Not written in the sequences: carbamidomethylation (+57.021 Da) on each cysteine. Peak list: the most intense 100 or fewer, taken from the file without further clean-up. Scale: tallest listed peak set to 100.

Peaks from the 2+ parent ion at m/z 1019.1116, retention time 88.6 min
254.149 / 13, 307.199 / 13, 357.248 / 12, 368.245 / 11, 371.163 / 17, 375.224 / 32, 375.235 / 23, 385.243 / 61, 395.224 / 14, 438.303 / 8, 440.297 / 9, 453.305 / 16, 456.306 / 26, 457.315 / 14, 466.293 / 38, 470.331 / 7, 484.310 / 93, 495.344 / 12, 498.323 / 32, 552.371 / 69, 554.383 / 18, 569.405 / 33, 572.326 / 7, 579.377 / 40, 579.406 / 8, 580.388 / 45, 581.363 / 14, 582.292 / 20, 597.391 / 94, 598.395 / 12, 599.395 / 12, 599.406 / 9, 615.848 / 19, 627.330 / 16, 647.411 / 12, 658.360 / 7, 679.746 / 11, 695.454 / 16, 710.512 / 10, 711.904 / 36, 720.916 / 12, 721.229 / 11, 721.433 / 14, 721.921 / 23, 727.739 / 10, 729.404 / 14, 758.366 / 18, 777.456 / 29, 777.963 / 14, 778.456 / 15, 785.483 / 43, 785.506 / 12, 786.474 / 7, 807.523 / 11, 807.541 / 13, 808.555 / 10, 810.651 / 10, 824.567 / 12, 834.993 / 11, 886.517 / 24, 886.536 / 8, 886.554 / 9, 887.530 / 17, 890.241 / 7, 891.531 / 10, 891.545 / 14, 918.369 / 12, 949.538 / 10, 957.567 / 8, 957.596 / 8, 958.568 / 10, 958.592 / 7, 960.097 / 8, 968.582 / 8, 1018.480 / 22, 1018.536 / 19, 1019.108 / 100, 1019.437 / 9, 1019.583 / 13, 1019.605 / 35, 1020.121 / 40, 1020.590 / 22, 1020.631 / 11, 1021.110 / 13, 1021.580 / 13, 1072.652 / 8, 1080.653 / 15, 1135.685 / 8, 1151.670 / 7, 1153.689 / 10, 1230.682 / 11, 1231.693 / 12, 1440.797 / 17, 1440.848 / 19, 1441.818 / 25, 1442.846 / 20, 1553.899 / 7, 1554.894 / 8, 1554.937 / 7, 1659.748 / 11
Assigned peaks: 375.235: y3 | 785.483: y7 | 886.536: y8 | 957.567: y9 | 1230.682: y11 | 615.848: y11++ | 1440.848: y13 | 720.916: y13++ | 1553.899: y14 | 777.456: y14++ | 484.310: b5 | 597.391: b6 | 807.541: b8 | 1080.653: b10 | 1151.670: b11 | 711.904: y13-H2O++ | 466.293: b5-H2O | 579.377: b6-H2O | 949.538: b9-H2O | 1019.108: parent++ | 385.243: internal-GTLL | 598.395: b6 13C | 777.963: y14++ 13C | 1019.605: parent++ 13C | 1231.693: y11 13C | 1554.894: y14 13C
Candidates:
1. VGTLLLPLCLATPLTVSLR | 0.55

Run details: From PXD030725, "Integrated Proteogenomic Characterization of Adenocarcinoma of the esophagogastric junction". Organism of origin: Homo sapiens. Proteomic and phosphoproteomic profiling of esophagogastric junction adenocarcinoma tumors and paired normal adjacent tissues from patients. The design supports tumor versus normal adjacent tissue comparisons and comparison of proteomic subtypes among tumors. Conditions of this sample: material: esophagogastric junction tissue. Proteolytic enzyme: trypsin. Source instrument: autoflex.